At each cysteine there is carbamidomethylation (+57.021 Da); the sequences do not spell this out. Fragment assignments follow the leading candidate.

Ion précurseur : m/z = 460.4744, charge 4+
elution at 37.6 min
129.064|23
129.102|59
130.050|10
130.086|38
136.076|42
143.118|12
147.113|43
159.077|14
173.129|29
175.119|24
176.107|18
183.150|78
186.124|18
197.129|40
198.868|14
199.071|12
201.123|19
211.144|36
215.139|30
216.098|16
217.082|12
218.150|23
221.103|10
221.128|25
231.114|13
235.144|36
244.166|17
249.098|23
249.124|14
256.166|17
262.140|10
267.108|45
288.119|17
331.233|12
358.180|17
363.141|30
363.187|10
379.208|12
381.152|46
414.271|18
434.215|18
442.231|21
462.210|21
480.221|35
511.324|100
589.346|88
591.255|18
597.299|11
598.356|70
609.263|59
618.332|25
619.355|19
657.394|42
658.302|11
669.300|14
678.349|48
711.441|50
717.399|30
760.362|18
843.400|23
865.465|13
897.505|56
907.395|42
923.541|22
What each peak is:
y1: 147.11
y2: 262.14
y3: 363.19
y5: 597.30
y6: 760.36
y7: 907.40
b2: 267.11
b3: 381.15
b4: 480.22
b5: 609.26
y1-H2O: 129.10
y1-NH3: 130.09
y4-H2O: 442.23
y7-CH4SO: 843.40
b2-H2O: 249.10
b3-H2O: 363.14
b4-H2O: 462.21
b5-H2O: 591.26
int. PIM(ox): 358.18
int. PIM(ox)YH: 658.30
immonium Y: 136.08
Best candidate: EHNVELPIM(ox)YHPTDK [0.99]
Modified residues: oxidation on M9
Chemical formula: C81H123N21O26S
Intensity explained: 34%
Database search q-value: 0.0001
Protein match: Glutathione S-transferase 3, mitochondrial (A0A5K4FCX1)
Organism: Schistosoma mansoni

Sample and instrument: The analysed material came from Schistosoma mansoni. Digested with trypsin.